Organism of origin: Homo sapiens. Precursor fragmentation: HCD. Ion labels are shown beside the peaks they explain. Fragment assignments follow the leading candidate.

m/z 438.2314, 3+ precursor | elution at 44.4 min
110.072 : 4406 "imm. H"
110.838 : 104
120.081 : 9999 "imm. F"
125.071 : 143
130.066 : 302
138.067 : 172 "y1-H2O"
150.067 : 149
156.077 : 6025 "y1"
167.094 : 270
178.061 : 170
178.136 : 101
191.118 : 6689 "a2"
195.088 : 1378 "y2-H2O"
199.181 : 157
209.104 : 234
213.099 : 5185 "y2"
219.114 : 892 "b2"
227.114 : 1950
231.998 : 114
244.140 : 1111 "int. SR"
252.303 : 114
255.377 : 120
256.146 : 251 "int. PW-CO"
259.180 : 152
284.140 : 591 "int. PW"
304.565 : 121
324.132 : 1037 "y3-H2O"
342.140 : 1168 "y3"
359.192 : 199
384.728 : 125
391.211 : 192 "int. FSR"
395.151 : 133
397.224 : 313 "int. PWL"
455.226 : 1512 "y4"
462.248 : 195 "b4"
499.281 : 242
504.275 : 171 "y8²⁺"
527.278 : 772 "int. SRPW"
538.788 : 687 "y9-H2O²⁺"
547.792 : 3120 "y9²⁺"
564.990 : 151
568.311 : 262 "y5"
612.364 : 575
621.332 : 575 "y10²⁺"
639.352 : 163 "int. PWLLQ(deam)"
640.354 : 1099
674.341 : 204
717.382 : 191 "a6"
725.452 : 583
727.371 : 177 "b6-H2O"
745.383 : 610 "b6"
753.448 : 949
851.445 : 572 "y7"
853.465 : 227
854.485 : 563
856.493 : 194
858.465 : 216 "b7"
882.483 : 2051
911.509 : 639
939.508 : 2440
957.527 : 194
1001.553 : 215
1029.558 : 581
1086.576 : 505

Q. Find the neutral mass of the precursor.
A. 1311.672 Da. Working: subtract the proton mass 1.00728 from the m/z, then multiply by 3.

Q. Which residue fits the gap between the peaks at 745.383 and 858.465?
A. gap=113.082; residue=leucine or isoleucine (L/I); residue mass=113.084

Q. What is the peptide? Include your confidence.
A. AFSRPWLLQ(deam)GH
Probability correct: 99%

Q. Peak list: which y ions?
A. y1, y2, y3, y4, y5, y7, y8, y9 and y10.

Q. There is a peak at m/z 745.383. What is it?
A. At m/z 745.383 the ion is b6, which denotes the first 6 residues (AFSRPW), charge 1+.

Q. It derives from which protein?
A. Zinc finger protein SNAI1 (SNAI1, O95863), residues 188 to 198; it is shared, with other genes numbering 4.